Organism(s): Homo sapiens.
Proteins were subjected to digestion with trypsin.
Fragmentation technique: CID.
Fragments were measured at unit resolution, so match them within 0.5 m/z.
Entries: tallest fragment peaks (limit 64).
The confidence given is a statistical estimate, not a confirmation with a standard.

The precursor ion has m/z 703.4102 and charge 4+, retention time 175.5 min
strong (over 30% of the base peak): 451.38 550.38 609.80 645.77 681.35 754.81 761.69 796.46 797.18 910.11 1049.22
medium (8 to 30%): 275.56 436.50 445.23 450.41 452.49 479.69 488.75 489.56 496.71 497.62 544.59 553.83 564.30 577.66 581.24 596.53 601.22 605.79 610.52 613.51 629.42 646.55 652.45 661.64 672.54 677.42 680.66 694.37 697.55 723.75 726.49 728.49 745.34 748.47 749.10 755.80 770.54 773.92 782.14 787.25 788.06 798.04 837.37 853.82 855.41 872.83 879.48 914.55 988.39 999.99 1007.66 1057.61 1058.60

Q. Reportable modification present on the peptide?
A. Yes. Reportable: a TMTpro tag on the N-terminus and a TMTpro tag on K21.

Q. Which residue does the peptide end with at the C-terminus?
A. Lysine [K].

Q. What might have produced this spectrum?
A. (+304.21)-ALEGTLSELAAETDLPVVFVK(+304.21)
Conf.: confident

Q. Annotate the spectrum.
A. 796.46 = y4, 451.38 = y1, 761.69 = y11(2+), 645.77 = b10(2+), 910.11 = b15(2+), 681.35 = b11(2+), 550.38 = y2, 797.18 = y12(2+), 745.34 = b12(2+), 853.82 = y13(2+) or b14(2+), 697.55 = y3, 661.64 = y9(2+), 452.49 = y1 M+1, 1057.61 = b18(2+)

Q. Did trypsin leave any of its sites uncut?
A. No.

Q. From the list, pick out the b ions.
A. b10, b11, b12, b15 and b18.

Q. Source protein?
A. Thioredoxin reductase 1, cytoplasmic (TXNRD1, Q16881), residues 106 to 126.

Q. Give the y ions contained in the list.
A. y1, y2, y3, y4, y9, y11 and y12.